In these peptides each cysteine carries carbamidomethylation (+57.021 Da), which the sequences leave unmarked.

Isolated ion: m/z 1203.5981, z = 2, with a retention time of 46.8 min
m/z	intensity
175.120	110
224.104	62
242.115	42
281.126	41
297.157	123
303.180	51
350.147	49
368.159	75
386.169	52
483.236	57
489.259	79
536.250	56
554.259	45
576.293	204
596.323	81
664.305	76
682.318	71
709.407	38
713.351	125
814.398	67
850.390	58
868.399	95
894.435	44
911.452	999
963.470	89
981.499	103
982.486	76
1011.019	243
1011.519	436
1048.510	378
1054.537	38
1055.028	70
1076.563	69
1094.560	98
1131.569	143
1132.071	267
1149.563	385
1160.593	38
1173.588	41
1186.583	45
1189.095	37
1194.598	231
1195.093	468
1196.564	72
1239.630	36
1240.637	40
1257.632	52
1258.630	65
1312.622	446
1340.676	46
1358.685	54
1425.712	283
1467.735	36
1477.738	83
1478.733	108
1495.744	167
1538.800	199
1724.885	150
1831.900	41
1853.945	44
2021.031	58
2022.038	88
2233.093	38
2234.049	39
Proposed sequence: SGPGSPAQWLLYTHPTHSWQR
Assignment confidence: high
PTMs: none | Precursor mass error: +6.3 ppm | Bond coverage: 18 of 20 | From protein: Sialidase-2 (NEU2, Q9Y3R4) | Organism: Homo sapiens | Order not fixed by the main ion series: S1-G2, P6-A7
Fragment annotation: y1 at 175.12; b3-18 at 224.10; b3 at 242.12; b4-18 at 281.13; int(PAQ) at 297.16; y2 at 303.18; b5-18 at 368.16; b5 at 386.17; int(PAQW) at 483.24; y3 at 489.26; b7-18 at 536.25; b7 at 554.26; y4 at 576.29; int(PAQWL) at 596.32; b8-18 at 664.31; b8 at 682.32; int(PAQWLL) at 709.41; y5 at 713.35; y6 at 814.40; b9-18 at 850.39; b9 at 868.40; y7-17 at 894.44; y7 at 911.45; b10-18 at 963.47; y16^2 at 1011.02; y16^2+i at 1011.52; y8 at 1048.51; y17^2 at 1054.54; b11-18 at 1076.56; b11 at 1094.56; y19^2 at 1131.57; y19^2+i at 1132.07; y9 at 1149.56; parent-18^2 at 1194.60; parent-17^2 at 1195.09; b12-18 at 1239.63; b12-18+i at 1240.64; b12 at 1257.63; b12+i at 1258.63; y10 at 1312.62; b13-18 at 1340.68; b13 at 1358.69; y11 at 1425.71; b14-18 at 1477.74; b14-18+i at 1478.73; b14 at 1495.74; y12 at 1538.80; y13 at 1724.89; y16 at 2021.03; y16+i at 2022.04

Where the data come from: Biological source: Homo sapiens. The digestion used trypsin. Ions fragmented via HCD.